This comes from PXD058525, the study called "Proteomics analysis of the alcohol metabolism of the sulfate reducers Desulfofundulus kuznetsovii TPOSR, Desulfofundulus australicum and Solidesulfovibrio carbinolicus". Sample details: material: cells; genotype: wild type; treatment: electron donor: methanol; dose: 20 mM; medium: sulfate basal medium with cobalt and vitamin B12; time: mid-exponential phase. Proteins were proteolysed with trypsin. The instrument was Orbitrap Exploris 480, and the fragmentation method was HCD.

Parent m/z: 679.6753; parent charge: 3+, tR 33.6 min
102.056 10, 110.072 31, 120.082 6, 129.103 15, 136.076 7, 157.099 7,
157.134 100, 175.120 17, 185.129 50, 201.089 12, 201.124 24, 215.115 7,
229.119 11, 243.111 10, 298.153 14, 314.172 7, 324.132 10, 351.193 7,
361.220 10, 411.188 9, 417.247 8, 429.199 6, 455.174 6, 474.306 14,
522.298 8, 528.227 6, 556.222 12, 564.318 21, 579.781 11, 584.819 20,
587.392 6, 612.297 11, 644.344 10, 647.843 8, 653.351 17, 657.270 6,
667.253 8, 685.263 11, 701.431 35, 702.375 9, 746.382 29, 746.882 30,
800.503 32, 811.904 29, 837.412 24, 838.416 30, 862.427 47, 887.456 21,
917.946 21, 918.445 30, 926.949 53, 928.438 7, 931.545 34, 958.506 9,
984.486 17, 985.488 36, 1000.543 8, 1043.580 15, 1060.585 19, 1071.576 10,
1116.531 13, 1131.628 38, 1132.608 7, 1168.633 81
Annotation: y1 +R = 175.120, y3 +LE = 417.247, y4 +F = 564.318, y5 2+ +H = 351.193, y6 +W = 887.456, y7 +L = 1000.543, y8 +A = 1071.576, y9 +P = 1168.633, y9 2+ = 584.819, y10 2+ +H = 653.351, y12 2+ +GE = 746.382, y13 2+ +M = 811.904, y14 2+ +T = 862.427, y15 2+ +E = 926.949, b2 +AL = 185.129, b3 +E = 314.172, y10-H2O 2+ = 644.344, y15-H2O 2+ = 917.946, a2 = 157.134, internal GEH = 324.132, internal MGEH = 455.174, E immonium = 102.056, H immonium = 110.072, F immonium = 120.082, y12 2+ iso1 = 746.882, y15-H2O 2+ iso1 = 918.445
Peptide matches: {"ALETMGEHPALWHFLER": "confident"}
Formula: C93H137N25O25S
Bond coverage: 13 of 16
From protein: Metal transporter (C3Y92_00615, A0A4P6HX52)
Position in protein: 259-275
Precursor neutral mass: 2036.004 Da
Another precursor seems to contribute: EVAEMVNIISVR, 2+, precursor 680.37. Ions: b2 = 229.119, y3 = 361.220, b4 = 429.199, y4 = 474.306, y5 = 587.392, y6 = 701.431, y7 = 800.503, y8 = 931.545, y9 = 1060.585, y10 = 1131.628